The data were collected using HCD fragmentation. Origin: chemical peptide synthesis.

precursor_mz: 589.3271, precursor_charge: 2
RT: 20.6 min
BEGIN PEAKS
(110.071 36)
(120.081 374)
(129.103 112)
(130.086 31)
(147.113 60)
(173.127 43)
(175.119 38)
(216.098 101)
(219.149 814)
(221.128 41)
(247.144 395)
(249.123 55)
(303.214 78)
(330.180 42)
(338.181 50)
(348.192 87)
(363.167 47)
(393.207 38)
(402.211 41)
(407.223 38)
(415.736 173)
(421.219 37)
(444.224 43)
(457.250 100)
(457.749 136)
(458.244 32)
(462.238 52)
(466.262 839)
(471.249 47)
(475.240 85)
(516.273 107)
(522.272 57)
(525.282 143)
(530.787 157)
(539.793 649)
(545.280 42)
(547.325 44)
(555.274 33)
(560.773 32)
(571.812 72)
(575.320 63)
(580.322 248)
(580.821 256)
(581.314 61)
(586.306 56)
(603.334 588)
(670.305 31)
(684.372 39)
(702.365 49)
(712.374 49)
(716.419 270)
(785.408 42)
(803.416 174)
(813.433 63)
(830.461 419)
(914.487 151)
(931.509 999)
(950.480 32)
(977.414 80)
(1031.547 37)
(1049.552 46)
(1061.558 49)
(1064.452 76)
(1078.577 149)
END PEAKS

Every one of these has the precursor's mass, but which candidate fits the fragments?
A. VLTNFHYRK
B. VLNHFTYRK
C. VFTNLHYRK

VFTNLHYRK, labeled C. b and y ions that find a matching peak: 9 for A, 7 for B and 17 for C.

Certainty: 99%
Fragment matches:
immonium H 110.071
immonium F 120.081
y_1-H2O+ 129.103
y_1-NH3+ 130.086
y_1+ 147.113
TN internal 216.098
a_2+ 219.149
FT-CO internal 221.128
b_2+ 247.144
FT internal 249.123
y_2+ 303.214
b_3-H2O+ 330.180
b_3+ 348.192
FTN internal 363.167
y_6-NH3++ 407.223
y_6++ 415.736
b_4-H2O+ 444.224
y_7-H2O++ 457.250
y_7-NH3++ 457.749
b_4+ 462.238
y_7++ 466.262
b_8++ 516.273
y_8-H2O++ 530.787
y_8++ 539.793
a_5+ 547.325
b_5+ 575.320
prec-H2O++ 580.322
prec-H2O++ M+1 580.821
y_4-NH3+ 586.306
y_4+ 603.334
b_6+ 712.374
y_5+ 716.419
y_6-NH3+ 813.433
y_6+ 830.461
y_7-NH3+ 914.487
y_7+ 931.509
b_8+ 1031.547
y_8-NH3+ 1061.558
y_8+ 1078.577